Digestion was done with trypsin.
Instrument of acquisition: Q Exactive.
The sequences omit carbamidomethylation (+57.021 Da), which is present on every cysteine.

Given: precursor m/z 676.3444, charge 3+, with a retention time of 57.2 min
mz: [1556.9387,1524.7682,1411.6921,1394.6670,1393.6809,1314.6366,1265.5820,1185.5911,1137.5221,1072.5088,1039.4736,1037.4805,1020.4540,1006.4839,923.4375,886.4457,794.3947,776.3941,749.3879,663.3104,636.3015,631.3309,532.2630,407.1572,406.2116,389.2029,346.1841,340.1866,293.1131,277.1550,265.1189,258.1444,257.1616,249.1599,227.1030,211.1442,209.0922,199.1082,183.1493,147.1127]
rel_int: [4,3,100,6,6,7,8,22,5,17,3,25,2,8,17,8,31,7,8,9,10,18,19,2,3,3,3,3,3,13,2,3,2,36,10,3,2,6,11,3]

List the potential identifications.
LYEPIPELGEHITEMQK
Certainty: 99%

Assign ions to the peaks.
1411.69: y(12); 249.16: a(2); 1185.59: y(10); 1072.51: y(9); 277.16: b(2); 183.15: int. PI-CO; 636.30: y(5); 227.10: int. EP; 663.31: int. PELGEH; 886.45: y(7); 749.39: y(6); 1314.64: y(11); 199.11: int. EP-CO; 1393.68: y(12)-H2O; 1394.67: y(12)-NH3; 340.19: int. EPI; 211.14: int. PI; 258.14: y(2)-NH3; 293.11: int. YE; 406.21: y(3); 147.11: y(1); 1524.77: y(13); 265.12: int. YE-CO; 209.09: int. EP-H2O; 257.16: y(2)-H2O